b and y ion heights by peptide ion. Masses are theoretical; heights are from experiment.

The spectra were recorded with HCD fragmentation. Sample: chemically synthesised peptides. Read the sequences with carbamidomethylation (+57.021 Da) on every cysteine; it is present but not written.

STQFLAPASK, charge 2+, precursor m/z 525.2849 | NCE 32
147.113[33] [y1];
189.087[19] [b2];
234.145[13] [y2];
305.182[4] [y3];
317.146[13] [b3];
402.235[100] [y4];
464.214[9] [b4];
473.272[59] [y5];
586.356[47] [y6];
648.335[6] [b6];
733.424[59] [y7];
861.483[15] [y8]

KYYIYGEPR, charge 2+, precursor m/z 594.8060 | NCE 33
175.119[6] [y1];
272.172[37] [y2];
292.166[14] [b2];
367.695[1] [y6(2+)];
401.214[2] [y3];
455.229[10] [b3];
458.236[27] [y4];
568.313[6] [b4];
621.299[68] [y5];
731.376[2] [b5];
734.383[49] [y6];
788.398[1] [b6];
897.446[100] [y7];
917.440[3] [b7];
1014.493[1] [b8];
1060.510[57] [y8]

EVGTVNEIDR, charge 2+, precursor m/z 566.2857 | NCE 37
175.119[42] [y1];
229.118[10] [b2];
286.140[2] [b3];
290.146[10] [y2];
387.187[1] [b4];
403.230[19] [y3];
532.273[17] [y4];
646.315[84] [y5];
745.384[48] [y6];
846.432[12] [y7];
903.453[100] [y8];
1002.521[2] [y9]

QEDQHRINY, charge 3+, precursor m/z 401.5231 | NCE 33
182.081[100] [y1];
296.124[18] [y2];
351.688[27] [y5(2+)];
373.135[28] [b3];
454.223[9] [b7(2+)];
473.230[17] [y7(2+)];
511.244[11] [b8(2+)];
565.309[72] [y4];
638.253[7] [b5];
702.368[81] [y5];
830.427[11] [y6]

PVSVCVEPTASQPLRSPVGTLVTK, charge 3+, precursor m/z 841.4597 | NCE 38
147.113[34] [y1];
197.128[89] [b2];
248.160[87] [y2];
284.160[100] [b3];
347.229[25] [y3];
383.229[14] [b4];
460.313[10] [y4];
543.260[12] [b5];
561.361[2] [y5];
618.382[10] [y6];
634.390[3] [y12(2+)];
642.328[3] [b6];
771.371[6] [b7];
777.454[3] [y15(2+)];
811.422[2] [b15(2+)];
814.503[6] [y8];
827.978[3] [y16(2+)];
876.504[27] [y17(2+)];
901.535[2] [y9];
941.026[7] [y18(2+)];
990.560[4] [y19(2+)];
1057.636[2] [y10];
1070.575[5] [y20(2+)];
1163.625[5] [y22(2+)];
1267.773[19] [y12];
1395.832[3] [y13];
1482.864[9] [y14];
1553.901[5] [y15];
1654.949[4] [y16];
1752.001[17] [y17];
1881.044[3] [y18]

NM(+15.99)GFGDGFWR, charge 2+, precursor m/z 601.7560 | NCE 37
175.119[40] [y1];
262.086[44] [b2];
319.107[10] [b3];
361.198[12] [y2];
508.267[6] [y3];
565.288[100] [y4];
680.315[20] [y5];
737.337[76] [y6];
884.405[32] [y7];
941.426[81] [y8]

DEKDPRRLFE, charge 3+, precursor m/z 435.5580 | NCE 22
148.060[4] [y1];
245.077[1] [b2];
373.172[3] [b3];
409.238[100] [y6(2+)];
488.199[28] [b4];
530.799[1] [y8(2+)];
595.320[1] [y9(2+)]

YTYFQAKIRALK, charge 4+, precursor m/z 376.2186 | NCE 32
147.113[26] [y1];
260.197[6] [y2];
265.118[19] [b2];
300.713[5] [y5(2+)];
331.234[6] [y3];
358.898[5] [y9(3+)];
364.761[10] [y6(2+)];
400.279[25] [y7(2+)];
413.252[3] [y10(3+)];
464.309[18] [y8(2+)];
487.335[20] [y4];
537.843[69] [y9(2+)];
600.419[53] [y5];
619.374[9] [y10(2+)];
728.514[39] [y6];
799.551[100] [y7];
927.610[16] [y8]